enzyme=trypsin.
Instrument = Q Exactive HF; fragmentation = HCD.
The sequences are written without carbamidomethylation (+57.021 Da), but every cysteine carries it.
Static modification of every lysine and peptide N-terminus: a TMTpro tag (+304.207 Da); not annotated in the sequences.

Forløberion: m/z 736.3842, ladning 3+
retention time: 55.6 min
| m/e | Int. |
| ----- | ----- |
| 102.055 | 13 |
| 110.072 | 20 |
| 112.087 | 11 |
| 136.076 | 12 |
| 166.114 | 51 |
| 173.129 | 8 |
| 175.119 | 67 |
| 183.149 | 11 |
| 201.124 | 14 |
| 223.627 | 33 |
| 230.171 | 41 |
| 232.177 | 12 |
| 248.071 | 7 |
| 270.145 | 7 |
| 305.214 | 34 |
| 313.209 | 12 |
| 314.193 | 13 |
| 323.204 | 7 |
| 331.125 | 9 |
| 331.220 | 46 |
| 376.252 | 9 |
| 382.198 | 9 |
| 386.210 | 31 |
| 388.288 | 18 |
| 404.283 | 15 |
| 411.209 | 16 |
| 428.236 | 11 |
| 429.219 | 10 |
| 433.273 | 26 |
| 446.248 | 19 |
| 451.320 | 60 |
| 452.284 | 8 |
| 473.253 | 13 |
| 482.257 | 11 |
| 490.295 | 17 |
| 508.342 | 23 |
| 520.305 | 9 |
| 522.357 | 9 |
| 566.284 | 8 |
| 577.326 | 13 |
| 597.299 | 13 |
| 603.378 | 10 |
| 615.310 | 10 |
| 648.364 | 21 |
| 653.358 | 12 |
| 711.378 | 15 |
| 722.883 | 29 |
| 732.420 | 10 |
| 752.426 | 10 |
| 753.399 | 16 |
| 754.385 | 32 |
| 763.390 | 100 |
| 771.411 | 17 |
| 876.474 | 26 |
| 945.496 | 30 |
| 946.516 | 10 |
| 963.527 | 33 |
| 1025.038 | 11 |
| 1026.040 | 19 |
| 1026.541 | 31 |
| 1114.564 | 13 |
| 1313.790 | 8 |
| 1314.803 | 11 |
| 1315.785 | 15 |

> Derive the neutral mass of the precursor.
2206.131 Da, found by subtracting 1.00728 from the m/z and multiplying the difference by 3.

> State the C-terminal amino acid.
R, arginine.

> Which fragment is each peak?
* 175.119 = y(1) +R
* 331.220 = y(2) +R
* 166.114 = y(2)^2
* 446.248 = y(3) +D
* 223.627 = y(3)^2
* 771.411 = y(6) +PID
* 386.210 = y(6)^2
* 566.284 = y(9)^2 +SCI
* 722.883 = y(12)^2 +ISI
* 433.273 = b(1) +Q
* 520.305 = b(2) +S
* 577.326 = b(3) +G
* 648.364 = b(4) +A
* 763.390 = b(5) +D
* 876.474 = b(6) +I
* 313.209 = y(2)-H2O
* 314.193 = y(2)-NH3
* 428.236 = y(3)-H2O
* 429.219 = y(3)-NH3
* 753.399 = y(6)-H2O
* 754.385 = y(6)-NH3
* 945.496 = b(7)-H2O
* 173.129 = internal IS-CO
* 201.124 = internal IS
* 248.071 = internal SC
* 331.125 = internal SGAD
* 597.299 = internal PIDDR
* 112.087 = imm(R-NH3)
* 305.214 = tag ion

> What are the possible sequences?
QSGADISISCIPIDDRR
Estimated confidence: secure